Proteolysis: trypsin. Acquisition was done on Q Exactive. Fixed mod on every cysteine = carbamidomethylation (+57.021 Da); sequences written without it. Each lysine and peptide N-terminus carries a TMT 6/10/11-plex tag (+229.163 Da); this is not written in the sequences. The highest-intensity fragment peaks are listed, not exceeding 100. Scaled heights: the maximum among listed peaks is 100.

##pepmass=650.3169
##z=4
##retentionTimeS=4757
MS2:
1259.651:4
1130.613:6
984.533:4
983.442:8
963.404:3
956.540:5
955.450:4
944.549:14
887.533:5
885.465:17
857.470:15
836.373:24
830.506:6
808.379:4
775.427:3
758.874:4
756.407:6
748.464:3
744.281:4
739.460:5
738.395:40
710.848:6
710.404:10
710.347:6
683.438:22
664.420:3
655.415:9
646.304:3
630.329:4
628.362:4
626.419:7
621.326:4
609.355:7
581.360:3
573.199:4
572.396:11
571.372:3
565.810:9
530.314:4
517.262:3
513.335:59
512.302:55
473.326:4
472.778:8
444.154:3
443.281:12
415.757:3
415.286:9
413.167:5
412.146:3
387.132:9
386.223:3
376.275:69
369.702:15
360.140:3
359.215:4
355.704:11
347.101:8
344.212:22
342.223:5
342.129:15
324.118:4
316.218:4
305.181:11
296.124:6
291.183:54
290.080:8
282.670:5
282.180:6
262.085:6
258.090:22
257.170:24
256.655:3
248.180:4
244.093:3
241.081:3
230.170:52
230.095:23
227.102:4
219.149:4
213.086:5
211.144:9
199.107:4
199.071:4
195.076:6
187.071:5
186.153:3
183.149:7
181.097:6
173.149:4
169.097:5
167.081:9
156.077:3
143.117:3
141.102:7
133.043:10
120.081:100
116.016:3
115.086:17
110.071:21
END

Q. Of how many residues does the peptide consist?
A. Its length is 19 residues.

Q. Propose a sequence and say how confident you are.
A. NVS[+79.9663]PEFVPCEGEGGFGLHK
Estimated probability: 99%
Also possible: n/a

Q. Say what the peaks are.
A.
376.275: y1
513.335: y2
257.170: y2^2
626.419: y3
683.438: y4
342.223: y4^2
830.506: y5
415.757: y5^2
887.533: y6
944.549: y7
472.778: y7^2
1130.613: y9
565.810: y9^2
1259.651: y10
630.329: y10^2
710.347: y11^2
758.874: y12^2
344.212: b1
443.281: b2
836.373: b5
983.442: b6
621.326: y10-H2O^2
512.302: b3-H3PO4
609.355: b4-H3PO4
738.395: b5-H3PO4
885.465: b6-H3PO4
984.533: b7-H3PO4
316.218: a1
415.286: a2
808.379: a5
955.450: a6
187.071: int. EG
199.107: int. PE-CO
227.102: int. PE
230.095: int. PC-CO
244.093: int. GEG
258.090: int. PC
262.085: int. CE-CO
290.080: int. CE
347.101: int. CEG
387.132: int. PCE
444.154: int. PCEG
573.199: int. PCEGE
110.071: Imm-H
120.081: Imm-F
133.043: Imm-C(cam)
230.170: whole tag
710.848: y11^2 13C

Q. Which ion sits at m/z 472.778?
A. Identity of m/z 472.778: y7^2 - the last 7 residues (GGFGLHK), charge 2+.

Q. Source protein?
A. Centrosomal protein of 152 kDa (CEP152, O94986), residues 1459 to 1477.